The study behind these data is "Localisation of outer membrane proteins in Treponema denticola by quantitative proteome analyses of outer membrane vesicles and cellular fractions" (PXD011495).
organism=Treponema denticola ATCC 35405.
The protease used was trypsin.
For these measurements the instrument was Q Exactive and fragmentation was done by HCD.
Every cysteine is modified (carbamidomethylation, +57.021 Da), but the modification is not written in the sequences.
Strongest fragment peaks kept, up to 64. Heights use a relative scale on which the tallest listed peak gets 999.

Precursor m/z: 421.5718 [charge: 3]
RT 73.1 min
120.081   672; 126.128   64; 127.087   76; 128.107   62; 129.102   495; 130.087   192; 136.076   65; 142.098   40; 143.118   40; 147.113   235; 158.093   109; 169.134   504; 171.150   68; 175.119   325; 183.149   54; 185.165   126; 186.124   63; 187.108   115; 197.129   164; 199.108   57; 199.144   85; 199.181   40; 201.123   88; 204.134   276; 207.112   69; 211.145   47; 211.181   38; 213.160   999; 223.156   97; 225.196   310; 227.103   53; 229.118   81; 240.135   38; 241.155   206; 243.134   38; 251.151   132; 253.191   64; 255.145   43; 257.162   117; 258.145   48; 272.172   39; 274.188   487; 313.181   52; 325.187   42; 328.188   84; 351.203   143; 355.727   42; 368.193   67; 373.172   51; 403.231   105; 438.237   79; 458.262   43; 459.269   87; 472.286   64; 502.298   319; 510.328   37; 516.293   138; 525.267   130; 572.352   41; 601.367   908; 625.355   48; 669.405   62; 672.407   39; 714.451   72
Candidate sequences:
- (+26.02)-LIKEDLSSFGK: medium
Observed mass: 1261.694 Da
Ion assignments: Imm-F 120.081 | y1-H2O 129.102 | y1-NH3 130.087 | y1 147.113 | y2-H2O 186.124 | y2-NH3 187.108 | y2 204.134 | a2 225.196 | b2 253.191 | b5(2+) 313.181 | y3 351.203 | internal KED 373.172 | y4 438.237 | b4 510.328 | y5 525.267 | b5 625.355